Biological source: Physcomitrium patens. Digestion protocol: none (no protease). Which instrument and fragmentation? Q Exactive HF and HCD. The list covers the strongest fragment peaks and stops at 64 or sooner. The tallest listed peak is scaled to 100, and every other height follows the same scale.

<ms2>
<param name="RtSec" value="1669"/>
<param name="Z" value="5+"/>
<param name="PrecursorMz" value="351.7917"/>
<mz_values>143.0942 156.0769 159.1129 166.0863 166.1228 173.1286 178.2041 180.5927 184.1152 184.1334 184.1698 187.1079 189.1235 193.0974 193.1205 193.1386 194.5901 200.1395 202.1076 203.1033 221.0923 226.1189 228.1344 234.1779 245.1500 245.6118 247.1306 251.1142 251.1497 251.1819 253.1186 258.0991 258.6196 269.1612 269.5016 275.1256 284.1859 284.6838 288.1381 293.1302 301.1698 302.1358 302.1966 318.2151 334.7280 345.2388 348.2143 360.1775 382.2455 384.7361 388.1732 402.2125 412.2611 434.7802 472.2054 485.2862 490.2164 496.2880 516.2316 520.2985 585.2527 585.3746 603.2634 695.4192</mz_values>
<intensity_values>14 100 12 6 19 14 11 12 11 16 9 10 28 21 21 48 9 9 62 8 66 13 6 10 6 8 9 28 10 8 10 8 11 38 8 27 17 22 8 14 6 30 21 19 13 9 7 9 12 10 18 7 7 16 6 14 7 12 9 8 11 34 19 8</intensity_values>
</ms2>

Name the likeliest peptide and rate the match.
[Acetyl]-AHHQSLTDKAKNLLH (confidence 99%)

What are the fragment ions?
y1 = 156.08, b3(2+) = 194.59, b2 = 251.11, y2-18 = 251.15, b4(2+) = 258.62, y2 = 269.16, b5-18(2+) = 293.13, b5(2+) = 302.14, y6(2+) = 348.21, a3 = 360.18, y3 = 382.25, b3 = 388.17, y7(2+) = 412.26, HHQS internal = 490.22, y4 = 496.29, b4 = 516.23, y9(2+) = 520.30, b5-18 = 585.25, b5 = 603.26, y6 = 695.42

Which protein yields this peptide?
Dehydrin (LOC112273317, A9T1S1), residues 2 to 16.